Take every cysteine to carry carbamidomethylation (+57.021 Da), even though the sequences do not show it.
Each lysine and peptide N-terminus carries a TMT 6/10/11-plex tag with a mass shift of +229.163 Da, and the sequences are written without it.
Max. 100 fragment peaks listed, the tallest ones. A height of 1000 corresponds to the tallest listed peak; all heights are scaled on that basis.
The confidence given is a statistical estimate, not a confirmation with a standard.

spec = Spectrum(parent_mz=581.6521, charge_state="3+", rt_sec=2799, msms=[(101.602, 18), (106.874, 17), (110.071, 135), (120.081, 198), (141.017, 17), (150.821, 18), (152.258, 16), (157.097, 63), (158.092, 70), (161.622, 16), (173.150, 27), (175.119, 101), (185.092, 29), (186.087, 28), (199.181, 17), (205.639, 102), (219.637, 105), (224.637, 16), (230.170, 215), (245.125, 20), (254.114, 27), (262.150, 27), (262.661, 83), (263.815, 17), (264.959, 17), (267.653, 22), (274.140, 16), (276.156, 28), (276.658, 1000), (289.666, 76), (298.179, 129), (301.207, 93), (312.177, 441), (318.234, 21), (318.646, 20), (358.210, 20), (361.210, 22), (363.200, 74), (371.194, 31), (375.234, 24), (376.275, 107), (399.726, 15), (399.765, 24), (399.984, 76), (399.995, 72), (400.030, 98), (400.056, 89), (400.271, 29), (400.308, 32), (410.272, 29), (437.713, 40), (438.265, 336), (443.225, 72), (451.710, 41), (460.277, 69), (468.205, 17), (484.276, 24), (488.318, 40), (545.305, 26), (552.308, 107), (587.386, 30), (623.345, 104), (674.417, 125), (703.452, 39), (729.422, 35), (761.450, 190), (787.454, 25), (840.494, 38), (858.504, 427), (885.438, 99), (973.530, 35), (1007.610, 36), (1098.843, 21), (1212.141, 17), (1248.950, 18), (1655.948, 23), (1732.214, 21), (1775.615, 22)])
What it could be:
- AHNAFDPSSVLLSR 99%
Modified residues: only the fixed ones | Mass error: +1.7 ppm | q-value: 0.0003 | Source protein: Lysosomal Pro-X carboxypeptidase (Prcp, D4AA31) | Taxon: Rattus norvegicus | Residues whose order the peaks leave open: none
What each peak is:
y1 175.119
y2 262.150
y3 375.234
y4 488.318
y5 587.386
y6 674.417
y7 761.450
y8 858.504
y9 973.530
b1 301.207
b2 438.265
b2²⁺ 219.637
b3 552.308
b3²⁺ 276.658
b4 623.345
b4²⁺ 312.177
b6 885.438
b6²⁺ 443.225
y1-NH3 158.092
y2-NH3 245.125
y3-NH3 358.210
y8-H2O 840.494
b3-H2O²⁺ 267.653
a2 410.272
internal PS-CO 157.097
internal PS 185.092
internal NA 186.087
internal SSV 274.140
internal PSSV 371.194
internal PSSVL 484.276
imm. H 110.071
imm. F 120.081
tag ion 230.170

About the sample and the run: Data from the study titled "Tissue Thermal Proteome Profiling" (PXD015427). The specimen is from Rattus norvegicus. Cleavage enzyme: trypsin. Fragmentation by HCD; spectra measured on Q Exactive.